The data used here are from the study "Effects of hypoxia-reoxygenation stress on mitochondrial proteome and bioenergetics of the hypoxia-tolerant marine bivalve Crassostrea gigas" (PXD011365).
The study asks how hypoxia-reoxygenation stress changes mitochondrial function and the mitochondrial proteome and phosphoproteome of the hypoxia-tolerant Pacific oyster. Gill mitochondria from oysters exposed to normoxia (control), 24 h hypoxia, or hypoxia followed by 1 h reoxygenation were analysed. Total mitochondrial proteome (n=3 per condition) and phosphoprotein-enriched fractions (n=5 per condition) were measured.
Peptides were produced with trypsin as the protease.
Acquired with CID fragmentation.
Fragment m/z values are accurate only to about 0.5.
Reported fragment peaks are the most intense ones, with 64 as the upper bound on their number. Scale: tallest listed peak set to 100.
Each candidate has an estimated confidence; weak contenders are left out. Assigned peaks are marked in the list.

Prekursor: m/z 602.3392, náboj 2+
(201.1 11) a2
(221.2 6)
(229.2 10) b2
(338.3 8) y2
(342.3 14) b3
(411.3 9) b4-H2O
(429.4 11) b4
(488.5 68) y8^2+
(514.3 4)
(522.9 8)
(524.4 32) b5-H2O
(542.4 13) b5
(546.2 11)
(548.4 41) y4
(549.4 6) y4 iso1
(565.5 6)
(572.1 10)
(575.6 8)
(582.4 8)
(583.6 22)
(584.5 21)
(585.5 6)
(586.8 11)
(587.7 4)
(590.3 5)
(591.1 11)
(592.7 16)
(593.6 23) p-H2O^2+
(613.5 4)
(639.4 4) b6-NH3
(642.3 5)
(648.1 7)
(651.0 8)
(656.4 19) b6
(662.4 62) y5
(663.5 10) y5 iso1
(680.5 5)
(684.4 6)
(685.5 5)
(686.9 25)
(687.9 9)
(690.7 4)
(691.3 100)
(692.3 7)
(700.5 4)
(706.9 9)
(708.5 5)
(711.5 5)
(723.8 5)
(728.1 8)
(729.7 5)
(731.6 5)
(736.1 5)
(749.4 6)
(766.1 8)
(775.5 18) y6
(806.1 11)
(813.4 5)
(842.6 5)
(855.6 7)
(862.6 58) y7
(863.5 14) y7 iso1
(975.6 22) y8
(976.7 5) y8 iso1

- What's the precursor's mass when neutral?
  1202.664 Da, which is the difference m/z − 1.00728 multiplied by 2.

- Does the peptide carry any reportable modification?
  No, there is none to report.

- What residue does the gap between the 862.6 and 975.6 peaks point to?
  The observed gap, 113.0, agrees with the residue mass of leucine or isoleucine (L/I), 113.1.

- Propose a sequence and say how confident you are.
  1. DIISLNPIYR - confident, 99%

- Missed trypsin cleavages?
  Missed cleavages: none.

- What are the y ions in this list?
  y2, y4, y5, y6, y7 and y8.

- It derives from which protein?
  Lon protease homolog, mitochondrial (CGI_10025364, K1REJ2), residues 425 to 434 (other genes whose proteins hold it: 3).